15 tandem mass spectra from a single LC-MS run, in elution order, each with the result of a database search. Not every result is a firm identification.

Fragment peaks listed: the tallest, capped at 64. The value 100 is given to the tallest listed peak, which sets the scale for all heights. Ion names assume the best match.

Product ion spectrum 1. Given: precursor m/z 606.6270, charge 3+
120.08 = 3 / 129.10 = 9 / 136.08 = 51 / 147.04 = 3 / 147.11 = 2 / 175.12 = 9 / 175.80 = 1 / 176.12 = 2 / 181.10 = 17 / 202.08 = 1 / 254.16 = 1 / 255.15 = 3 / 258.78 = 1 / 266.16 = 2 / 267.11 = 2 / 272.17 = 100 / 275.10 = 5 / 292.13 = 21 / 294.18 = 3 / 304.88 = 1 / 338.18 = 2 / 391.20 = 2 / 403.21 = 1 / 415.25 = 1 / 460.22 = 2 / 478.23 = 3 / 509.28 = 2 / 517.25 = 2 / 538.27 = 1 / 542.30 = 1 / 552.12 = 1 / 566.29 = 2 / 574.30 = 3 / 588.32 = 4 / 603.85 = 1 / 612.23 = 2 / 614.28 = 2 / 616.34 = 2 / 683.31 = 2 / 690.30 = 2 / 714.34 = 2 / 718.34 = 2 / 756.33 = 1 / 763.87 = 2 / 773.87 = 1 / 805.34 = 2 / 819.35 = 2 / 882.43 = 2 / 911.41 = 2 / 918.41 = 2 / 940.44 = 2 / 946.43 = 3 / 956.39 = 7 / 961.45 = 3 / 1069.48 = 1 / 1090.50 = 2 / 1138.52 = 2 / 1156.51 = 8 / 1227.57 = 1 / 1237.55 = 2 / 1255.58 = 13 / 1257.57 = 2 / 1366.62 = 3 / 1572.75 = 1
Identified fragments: 175.12 y(1), 272.17 y(2), 616.34 y(5), 961.45 y(8), 1090.50 y(9), 1227.57 y(10), 614.28 y(10)^2, 714.34 y(12)^2, 763.87 y(13)^2, 292.13 b(2), 391.20 b(3), 478.23 b(4), 773.87 b(13)^2, 255.15 y(2)-NH3, 275.10 b(2)-NH3, 460.22 b(4)-H2O, 940.44 b(8)-H2O, 1069.48 b(9)-H2O, 267.11 internal HE, 338.18 internal SIH, 136.08 immonium Y
Possible sequences:
- YQVSIHETEDKSD[Methyl]PR: 0.65
- YQVSIHETEDK[Methyl]SDPR: 0.15
- something else: 0.20
Observed mass: 1816.859 Da

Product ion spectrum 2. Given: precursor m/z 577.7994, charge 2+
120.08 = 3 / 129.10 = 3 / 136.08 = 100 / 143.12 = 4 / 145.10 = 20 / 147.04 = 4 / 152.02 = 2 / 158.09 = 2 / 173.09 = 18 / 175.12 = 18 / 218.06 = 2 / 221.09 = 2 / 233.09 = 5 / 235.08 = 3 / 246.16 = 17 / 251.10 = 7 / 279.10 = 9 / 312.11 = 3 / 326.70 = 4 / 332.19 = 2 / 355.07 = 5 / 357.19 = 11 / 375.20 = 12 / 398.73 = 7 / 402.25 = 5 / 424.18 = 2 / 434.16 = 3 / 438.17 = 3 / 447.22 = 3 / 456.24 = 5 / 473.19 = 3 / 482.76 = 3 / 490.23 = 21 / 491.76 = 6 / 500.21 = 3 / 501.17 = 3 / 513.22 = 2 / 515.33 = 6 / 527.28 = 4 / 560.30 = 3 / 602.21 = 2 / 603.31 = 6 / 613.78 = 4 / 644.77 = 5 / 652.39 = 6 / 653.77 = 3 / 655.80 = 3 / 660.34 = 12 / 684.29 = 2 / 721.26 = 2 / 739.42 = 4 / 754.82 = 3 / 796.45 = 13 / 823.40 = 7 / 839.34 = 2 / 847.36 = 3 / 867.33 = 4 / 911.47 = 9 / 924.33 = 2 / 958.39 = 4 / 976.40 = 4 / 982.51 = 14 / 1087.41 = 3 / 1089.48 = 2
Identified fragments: 175.12 y(1), 402.25 y(3), 515.33 y(4), 652.39 y(5), 326.70 y(5)^2, 739.42 y(6), 796.45 y(7), 398.73 y(7)^2, 911.47 y(8), 456.24 y(8)^2, 982.51 y(9), 491.76 y(9)^2, 527.28 y(10)^2, 173.09 b(2), 158.09 y(1)-NH3, 482.76 y(9)-H2O^2, 145.10 a(2)
Possible sequences:
- TAADGSHINIR: 0.99
Mods: none
Chemical formula: C47H79N17O17
Monoisotopic mass: 1153.5840 Da
Intensity explained: 31%
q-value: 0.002
Observed mass: 1153.584 Da
Residues the ladder does not order: N9-I10

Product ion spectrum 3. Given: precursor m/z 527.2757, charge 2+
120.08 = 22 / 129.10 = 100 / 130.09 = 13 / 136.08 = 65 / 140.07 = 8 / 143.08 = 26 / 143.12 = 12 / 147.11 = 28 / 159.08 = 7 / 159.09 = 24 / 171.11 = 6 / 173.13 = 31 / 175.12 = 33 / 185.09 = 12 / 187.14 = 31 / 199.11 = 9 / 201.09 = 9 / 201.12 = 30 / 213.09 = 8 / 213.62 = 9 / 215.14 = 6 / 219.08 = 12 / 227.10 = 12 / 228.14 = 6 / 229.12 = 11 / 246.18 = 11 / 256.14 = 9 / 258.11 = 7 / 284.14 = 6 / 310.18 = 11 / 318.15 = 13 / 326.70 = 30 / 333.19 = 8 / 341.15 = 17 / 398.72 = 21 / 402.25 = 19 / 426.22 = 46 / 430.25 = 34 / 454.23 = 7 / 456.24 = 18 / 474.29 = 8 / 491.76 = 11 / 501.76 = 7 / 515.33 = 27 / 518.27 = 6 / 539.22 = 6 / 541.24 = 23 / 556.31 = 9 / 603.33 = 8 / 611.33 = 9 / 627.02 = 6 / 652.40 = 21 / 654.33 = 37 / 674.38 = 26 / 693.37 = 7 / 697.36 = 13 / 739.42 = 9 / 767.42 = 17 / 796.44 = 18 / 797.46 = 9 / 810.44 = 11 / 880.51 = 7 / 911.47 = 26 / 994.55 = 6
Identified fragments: 175.12 y(1), 402.25 y(3), 515.33 y(4), 326.70 y(5)^2, 739.42 y(6), 796.44 y(7), 398.72 y(7)^2, 911.47 y(8), 456.24 y(8)^2, 491.76 y(9)^2, 143.08 b(2), 258.11 b(3), 539.22 b(6), 518.27 parent-H2O^2
Possible sequences:
- AADGSHINIR: 0.99
Mods: none
Chemical formula: C43H72N16O15
Monoisotopic mass: 1052.5363 Da
Intensity explained: 23%
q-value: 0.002
Observed mass: 1052.537 Da
Residues the ladder does not order: N8-I9

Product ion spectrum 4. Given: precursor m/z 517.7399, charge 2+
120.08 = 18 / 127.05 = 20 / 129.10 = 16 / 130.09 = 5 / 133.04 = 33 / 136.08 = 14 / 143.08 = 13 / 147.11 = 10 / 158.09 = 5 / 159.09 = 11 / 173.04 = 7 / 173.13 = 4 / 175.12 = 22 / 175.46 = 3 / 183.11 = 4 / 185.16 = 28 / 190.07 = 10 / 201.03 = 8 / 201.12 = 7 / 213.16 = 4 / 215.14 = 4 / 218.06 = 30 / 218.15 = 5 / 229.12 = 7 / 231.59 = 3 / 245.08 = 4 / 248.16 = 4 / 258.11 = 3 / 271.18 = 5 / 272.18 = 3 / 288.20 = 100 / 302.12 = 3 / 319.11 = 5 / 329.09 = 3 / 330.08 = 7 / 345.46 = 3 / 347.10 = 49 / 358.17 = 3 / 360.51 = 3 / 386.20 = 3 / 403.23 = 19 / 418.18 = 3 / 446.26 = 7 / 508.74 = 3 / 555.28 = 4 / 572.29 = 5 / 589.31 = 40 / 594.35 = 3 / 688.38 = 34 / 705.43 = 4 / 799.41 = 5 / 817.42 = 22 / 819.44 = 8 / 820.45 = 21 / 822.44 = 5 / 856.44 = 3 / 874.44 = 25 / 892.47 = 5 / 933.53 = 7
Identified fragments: none made
Possible sequences: none found
Observed mass: 1033.465 Da

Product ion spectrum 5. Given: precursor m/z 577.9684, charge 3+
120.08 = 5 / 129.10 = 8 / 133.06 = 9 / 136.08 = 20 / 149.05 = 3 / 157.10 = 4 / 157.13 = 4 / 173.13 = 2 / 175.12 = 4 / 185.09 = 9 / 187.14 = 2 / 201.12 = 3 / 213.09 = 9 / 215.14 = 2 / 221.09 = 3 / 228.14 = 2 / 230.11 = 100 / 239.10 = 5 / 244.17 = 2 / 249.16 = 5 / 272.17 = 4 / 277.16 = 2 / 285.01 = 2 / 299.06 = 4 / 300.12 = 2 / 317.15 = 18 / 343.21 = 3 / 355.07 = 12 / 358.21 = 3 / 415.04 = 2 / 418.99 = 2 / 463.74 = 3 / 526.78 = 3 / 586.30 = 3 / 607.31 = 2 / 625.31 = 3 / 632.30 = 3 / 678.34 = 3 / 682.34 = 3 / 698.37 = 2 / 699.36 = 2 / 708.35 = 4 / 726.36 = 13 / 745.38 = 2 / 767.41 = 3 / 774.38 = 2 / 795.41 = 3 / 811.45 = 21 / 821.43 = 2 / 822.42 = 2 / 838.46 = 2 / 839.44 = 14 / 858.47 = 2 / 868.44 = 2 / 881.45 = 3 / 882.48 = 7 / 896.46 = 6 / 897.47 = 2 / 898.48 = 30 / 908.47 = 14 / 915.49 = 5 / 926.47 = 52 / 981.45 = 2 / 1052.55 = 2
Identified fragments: 175.12 y(1), 272.17 y(2), 343.21 y(3), 632.30 y(6), 745.38 y(7), 858.47 y(8), 915.49 y(9), 1052.55 y(10), 526.78 y(10)^2, 678.34 y(13)^2, 277.16 b(2), 897.47 y(9)-H2O, 249.16 a(2), 136.08 immonium Y, 898.48 y(9)-H2O isotope
Possible sequences:
- IYVMATHGLLSSDAPR at M+1: 0.98
Mods: none
Chemical formula: C76H123N21O23S
Monoisotopic mass: 1729.8821 Da
Intensity explained: 19%
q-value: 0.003
Observed mass: 1730.883 Da (M+1 peak)
Residues the ladder does not order: I1-Y2, M4-T6, S11-D13

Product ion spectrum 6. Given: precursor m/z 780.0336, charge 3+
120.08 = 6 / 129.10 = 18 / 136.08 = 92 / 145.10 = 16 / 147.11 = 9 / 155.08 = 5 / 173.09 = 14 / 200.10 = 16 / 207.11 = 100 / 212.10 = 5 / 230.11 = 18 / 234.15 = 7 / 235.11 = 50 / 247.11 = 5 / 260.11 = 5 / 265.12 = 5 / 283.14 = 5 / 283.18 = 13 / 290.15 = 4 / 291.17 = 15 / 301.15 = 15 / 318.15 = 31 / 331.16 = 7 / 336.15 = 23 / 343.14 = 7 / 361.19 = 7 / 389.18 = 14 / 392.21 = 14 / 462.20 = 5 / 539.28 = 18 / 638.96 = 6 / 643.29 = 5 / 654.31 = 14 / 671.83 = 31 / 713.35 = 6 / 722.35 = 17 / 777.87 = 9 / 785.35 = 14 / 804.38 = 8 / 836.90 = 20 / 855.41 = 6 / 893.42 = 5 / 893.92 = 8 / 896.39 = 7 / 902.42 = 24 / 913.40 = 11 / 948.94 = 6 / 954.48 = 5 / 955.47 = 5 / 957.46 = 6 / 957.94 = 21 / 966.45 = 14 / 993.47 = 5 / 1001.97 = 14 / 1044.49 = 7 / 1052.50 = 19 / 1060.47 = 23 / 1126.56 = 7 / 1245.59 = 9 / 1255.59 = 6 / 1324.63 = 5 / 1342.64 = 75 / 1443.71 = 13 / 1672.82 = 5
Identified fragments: none made
Possible sequences: unknown
Observed mass: 2337.079 Da

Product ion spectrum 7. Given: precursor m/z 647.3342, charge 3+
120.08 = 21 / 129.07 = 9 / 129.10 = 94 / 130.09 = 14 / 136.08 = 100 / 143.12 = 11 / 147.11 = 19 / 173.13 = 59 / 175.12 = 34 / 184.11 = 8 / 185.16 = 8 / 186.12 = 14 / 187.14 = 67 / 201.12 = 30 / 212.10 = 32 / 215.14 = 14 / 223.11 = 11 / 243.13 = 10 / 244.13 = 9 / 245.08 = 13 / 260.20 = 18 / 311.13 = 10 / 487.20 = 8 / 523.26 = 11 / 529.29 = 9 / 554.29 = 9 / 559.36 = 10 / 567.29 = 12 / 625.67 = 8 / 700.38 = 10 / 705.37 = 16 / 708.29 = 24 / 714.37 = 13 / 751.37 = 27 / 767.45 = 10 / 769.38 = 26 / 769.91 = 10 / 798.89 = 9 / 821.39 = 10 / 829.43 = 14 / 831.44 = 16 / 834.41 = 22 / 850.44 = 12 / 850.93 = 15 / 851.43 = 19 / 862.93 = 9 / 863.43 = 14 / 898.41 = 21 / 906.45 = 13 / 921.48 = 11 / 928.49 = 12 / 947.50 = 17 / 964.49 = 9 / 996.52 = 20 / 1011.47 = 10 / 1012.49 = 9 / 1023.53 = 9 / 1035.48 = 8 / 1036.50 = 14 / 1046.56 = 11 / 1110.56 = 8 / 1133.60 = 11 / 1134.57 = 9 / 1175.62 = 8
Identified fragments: 175.12 y(1), 898.41 y(7), 1110.56 y(9), 798.89 y(13)^2, 862.93 y(14)^2, 215.14 b(2), 700.38 b(6), 829.43 b(7), 928.49 b(8), 705.37 y(6)-CH4SO, 834.41 y(7)-CH4SO, 947.50 y(8)-CH4SO, 1046.56 y(9)-CH4SO, 187.14 a(2), 625.67 parent-CH4SO^3, 120.08 immonium F, 863.43 y(14)^2 isotope
Possible sequences:
- TLKDELEVIEGM[Oxidation]KFDR at M+1: 0.85
- something else: 0.15
Mods: oxidation on M12
Chemical formula: C84H139N21O29S
Monoisotopic mass: 1937.9768 Da
Intensity explained: 27%
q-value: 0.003
Observed mass: 1938.981 Da (M+1 peak)
Residues the ladder does not order: T1-L2, D4-L6, E10-D15

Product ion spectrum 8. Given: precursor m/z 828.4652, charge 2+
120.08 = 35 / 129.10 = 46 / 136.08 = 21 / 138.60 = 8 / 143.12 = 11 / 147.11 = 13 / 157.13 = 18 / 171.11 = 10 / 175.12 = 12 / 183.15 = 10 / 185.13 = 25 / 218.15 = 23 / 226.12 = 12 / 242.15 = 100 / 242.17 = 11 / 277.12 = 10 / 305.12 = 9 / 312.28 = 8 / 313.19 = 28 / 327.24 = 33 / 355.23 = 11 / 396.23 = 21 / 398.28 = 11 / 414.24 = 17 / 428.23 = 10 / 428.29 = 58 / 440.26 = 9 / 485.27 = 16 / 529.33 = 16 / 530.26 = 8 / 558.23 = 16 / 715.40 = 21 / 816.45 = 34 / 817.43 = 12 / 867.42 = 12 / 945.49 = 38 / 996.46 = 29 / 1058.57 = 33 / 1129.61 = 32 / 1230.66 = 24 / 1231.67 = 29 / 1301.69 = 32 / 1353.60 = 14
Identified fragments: none made
Possible sequences: no peptide assigned
Observed mass: 1654.916 Da

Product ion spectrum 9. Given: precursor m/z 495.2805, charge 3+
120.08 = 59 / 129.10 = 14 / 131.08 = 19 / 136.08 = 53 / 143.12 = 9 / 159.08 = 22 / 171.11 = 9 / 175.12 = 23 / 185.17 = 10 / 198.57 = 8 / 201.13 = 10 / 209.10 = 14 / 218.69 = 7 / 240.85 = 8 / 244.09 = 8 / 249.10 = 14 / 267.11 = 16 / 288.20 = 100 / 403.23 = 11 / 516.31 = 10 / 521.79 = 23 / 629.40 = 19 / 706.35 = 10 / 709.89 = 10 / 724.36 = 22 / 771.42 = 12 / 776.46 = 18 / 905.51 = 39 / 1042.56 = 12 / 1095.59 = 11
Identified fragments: 175.12 y(1), 403.23 y(3), 516.31 y(4), 629.40 y(5), 776.46 y(6), 905.51 y(7), 1042.56 y(8), 521.79 y(8)^2, 159.08 b(2), 1095.59 y(9)-H2O, 131.08 a(2), 143.12 internal GL-CO, 171.11 internal GL, 209.10 internal AH, 249.10 internal HE-H2O, 267.11 internal HE, 120.08 immonium F
Possible sequences:
- TGLVAHEFILD[Methyl]VR: 0.70
- TGLVAHEFILDVR[Methyl]: 0.10
- something else: 0.20
Observed mass: 1482.820 Da

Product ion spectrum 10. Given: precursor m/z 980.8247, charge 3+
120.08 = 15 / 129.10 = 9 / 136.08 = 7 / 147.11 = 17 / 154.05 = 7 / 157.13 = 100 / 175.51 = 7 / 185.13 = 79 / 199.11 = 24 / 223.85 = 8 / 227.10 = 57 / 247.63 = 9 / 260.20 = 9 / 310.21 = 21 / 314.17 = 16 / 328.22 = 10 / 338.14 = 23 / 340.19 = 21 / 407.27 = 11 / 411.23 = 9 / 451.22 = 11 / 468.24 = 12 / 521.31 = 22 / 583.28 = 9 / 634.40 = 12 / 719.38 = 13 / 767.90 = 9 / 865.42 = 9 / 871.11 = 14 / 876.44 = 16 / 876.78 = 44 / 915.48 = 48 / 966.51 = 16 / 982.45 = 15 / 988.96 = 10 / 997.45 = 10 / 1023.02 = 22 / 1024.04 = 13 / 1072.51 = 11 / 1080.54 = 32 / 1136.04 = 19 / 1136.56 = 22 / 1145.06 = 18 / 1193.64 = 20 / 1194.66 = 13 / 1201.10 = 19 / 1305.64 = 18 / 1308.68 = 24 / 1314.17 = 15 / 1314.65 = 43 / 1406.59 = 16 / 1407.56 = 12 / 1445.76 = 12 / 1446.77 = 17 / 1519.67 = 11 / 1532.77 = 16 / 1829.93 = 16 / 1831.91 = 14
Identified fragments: none made
Possible sequences: unknown
Observed mass: 2939.452 Da

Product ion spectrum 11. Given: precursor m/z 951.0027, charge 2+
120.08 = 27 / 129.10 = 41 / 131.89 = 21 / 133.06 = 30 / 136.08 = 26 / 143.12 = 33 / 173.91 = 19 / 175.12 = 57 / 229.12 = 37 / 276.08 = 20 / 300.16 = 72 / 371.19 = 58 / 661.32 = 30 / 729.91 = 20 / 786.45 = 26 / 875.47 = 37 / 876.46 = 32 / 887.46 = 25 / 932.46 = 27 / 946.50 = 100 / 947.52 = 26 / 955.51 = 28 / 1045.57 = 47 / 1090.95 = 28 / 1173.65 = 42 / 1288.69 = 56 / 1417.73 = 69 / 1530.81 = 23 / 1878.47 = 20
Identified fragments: 175.12 y(1), 946.50 y(9), 1045.57 y(10), 1173.65 y(11), 1288.69 y(12), 1417.73 y(13), 1530.81 y(14), 229.12 b(2), 300.16 b(3), 371.19 b(4), 955.51 b(9)
Possible sequences:
- DLAALEDKVSTLGAE[Methyl]AQR: 0.80
- something else: 0.20
Observed mass: 1899.991 Da

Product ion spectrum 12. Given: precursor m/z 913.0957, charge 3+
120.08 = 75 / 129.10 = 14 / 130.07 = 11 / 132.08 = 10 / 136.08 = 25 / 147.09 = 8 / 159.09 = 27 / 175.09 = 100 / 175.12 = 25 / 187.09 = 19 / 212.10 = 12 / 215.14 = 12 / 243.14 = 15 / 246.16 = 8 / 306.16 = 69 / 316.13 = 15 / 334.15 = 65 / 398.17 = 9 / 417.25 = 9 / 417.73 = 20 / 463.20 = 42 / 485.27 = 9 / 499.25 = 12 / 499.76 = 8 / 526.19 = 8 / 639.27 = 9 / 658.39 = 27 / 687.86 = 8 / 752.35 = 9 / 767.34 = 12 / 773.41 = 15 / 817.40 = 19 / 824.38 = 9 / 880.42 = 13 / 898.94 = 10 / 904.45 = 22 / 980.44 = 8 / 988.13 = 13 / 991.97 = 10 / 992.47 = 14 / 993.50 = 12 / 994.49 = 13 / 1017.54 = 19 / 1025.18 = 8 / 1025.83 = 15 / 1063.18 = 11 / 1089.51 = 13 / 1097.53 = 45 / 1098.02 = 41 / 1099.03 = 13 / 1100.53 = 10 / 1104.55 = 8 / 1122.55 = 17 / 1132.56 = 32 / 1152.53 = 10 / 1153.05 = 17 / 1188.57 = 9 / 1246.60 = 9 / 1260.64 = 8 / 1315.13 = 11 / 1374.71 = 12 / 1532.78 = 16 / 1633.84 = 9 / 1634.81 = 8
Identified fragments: 175.12 y(1), 246.16 y(2), 817.40 y(7), 1188.57 y(10), 880.42 y(15)^2, 1089.51 b(9), 120.08 immonium F
Possible sequences:
- QITHM[Oxidation]MAFIEQ[Deamidated]EANEKAEEIEAR at M+2: 0.40
- QITHM[Oxidation]MAFIEQEAN[Deamidated]EKAEEIEAR at M+2: 0.05
- something else: 0.55
Observed mass: 2736.265 Da (M+2 peak)

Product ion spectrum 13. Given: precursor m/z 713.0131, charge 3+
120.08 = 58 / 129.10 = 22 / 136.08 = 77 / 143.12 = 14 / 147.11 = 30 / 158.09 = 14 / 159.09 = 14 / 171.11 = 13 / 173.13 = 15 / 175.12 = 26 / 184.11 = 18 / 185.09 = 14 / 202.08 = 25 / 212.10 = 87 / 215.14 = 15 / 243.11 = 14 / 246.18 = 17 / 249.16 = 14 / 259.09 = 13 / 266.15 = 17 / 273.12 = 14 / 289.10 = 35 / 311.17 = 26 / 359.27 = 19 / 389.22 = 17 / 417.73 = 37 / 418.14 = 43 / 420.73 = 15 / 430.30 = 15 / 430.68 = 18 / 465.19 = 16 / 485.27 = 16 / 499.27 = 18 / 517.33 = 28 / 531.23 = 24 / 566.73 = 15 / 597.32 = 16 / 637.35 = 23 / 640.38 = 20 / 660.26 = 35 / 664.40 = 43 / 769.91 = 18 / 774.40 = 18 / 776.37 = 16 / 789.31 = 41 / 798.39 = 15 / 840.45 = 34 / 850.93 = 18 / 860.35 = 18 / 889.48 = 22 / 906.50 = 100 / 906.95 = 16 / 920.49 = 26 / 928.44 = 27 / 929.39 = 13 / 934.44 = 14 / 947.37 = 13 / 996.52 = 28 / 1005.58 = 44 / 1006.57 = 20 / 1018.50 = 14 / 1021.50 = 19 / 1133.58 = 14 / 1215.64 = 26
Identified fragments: none made
Possible sequences: unknown
Observed mass: 2136.017 Da

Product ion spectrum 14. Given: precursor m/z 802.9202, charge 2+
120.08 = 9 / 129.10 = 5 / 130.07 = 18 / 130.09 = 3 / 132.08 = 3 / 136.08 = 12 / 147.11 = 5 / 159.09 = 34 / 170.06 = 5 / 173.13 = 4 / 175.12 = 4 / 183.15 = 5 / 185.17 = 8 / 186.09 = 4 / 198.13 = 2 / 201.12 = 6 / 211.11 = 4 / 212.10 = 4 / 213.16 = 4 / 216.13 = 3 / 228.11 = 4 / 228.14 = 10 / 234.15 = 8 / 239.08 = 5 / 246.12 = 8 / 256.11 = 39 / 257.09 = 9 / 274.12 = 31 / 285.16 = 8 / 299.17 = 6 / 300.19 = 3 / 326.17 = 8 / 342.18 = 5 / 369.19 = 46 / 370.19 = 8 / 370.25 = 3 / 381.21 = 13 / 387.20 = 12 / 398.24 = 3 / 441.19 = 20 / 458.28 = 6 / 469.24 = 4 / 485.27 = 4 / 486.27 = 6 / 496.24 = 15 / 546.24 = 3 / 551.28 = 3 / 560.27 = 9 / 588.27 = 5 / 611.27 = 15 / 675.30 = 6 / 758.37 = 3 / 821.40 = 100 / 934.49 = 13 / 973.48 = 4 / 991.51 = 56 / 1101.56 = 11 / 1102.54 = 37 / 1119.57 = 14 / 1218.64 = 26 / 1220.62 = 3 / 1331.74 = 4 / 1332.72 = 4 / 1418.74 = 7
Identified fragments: none made
Possible sequences: no confident match
Observed mass: 1603.826 Da

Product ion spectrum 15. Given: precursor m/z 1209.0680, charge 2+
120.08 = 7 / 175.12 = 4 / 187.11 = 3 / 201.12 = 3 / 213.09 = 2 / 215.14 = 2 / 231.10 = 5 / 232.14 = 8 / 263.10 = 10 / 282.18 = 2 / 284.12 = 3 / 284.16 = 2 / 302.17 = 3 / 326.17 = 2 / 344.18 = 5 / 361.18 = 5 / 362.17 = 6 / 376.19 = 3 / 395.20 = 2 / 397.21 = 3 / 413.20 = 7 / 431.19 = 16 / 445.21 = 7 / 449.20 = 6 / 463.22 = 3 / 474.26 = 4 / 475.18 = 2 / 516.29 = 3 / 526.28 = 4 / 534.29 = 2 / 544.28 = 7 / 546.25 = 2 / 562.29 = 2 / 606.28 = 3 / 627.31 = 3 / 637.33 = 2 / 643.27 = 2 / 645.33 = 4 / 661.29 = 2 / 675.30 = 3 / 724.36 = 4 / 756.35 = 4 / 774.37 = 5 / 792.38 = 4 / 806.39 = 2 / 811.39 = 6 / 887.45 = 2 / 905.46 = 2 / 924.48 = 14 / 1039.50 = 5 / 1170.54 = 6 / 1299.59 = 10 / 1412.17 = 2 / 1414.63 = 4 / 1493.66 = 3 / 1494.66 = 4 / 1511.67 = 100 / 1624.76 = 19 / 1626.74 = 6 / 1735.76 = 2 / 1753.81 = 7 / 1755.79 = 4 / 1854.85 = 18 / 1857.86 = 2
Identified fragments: 175.12 y(1), 232.14 y(2), 361.18 y(3), 474.26 y(4), 637.33 y(5), 724.36 y(6), 811.39 y(7), 924.48 y(8), 1039.50 y(9), 1170.54 y(10), 1299.59 y(11), 1414.63 y(12), 1511.67 y(13), 1624.76 y(14), 1753.81 y(15), 1854.85 y(16), 263.10 b(2), 362.17 b(3), 449.20 b(4), 562.29 b(5), 792.38 b(7), 905.46 b(8), 1493.66 y(13)-H2O, 1494.66 y(13)-NH3, 431.19 b(4)-H2O, 544.28 b(5)-H2O, 645.33 b(6)-H2O, 774.37 b(7)-H2O, 887.45 b(8)-H2O, 534.29 a(5), 187.11 internal VS, 201.12 internal SI, 213.09 internal PD, 215.14 internal IT, 231.10 internal TE, 284.16 internal SIT-H2O, 302.17 internal SIT, 326.17 internal LPD, 344.18 internal ITE, 463.22 internal YIEG, 120.08 immonium F
Possible sequences:
- FDVSITELPDEMDLSSYIEGR at M+1: 0.99
Mods: none
Chemical formula: C105H162N24O39S
Monoisotopic mass: 2415.1152 Da
Intensity explained: 82%
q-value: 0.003
Observed mass: 2416.121 Da (M+1 peak)
Residues the ladder does not order: F1-D2

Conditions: Enzyme used for proteolysis: trypsin. The experiment used Q Exactive HF as its mass spectrometer.